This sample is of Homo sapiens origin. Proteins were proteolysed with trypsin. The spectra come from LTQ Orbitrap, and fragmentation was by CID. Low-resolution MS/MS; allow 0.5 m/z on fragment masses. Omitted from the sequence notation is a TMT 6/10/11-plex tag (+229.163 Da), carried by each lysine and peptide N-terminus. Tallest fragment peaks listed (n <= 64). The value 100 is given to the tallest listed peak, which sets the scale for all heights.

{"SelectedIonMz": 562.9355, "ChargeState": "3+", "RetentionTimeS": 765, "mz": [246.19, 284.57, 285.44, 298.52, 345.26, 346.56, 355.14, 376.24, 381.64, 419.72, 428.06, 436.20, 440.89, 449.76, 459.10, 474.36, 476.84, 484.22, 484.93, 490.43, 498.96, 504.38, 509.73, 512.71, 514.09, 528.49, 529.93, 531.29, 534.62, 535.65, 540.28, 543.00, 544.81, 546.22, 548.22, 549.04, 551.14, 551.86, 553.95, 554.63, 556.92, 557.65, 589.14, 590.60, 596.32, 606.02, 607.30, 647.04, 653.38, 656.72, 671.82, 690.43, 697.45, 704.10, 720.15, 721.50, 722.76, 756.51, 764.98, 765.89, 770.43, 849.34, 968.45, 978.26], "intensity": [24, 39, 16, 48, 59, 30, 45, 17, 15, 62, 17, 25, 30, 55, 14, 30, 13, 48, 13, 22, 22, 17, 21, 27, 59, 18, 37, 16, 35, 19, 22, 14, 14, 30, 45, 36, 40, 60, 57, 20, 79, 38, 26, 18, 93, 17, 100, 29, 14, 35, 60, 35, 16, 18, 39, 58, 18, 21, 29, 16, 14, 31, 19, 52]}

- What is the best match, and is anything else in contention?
  DNHLEEMDVEAR (99%)

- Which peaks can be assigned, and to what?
  m/z 246.19: y2
m/z 474.36: y4
m/z 589.14: y5
m/z 720.15: y6
m/z 849.34: y7
m/z 978.26: y8
m/z 546.22: y9^2+
m/z 671.82: y11^2+
m/z 345.26: b1
m/z 459.10: b2
m/z 596.32: b3
m/z 298.52: b3^2+
m/z 355.14: b4^2+
m/z 419.72: b5^2+
m/z 484.22: b6^2+
m/z 607.30: b8^2+
m/z 656.72: b9^2+
m/z 721.50: b10^2+
m/z 556.92: precursor-18^3+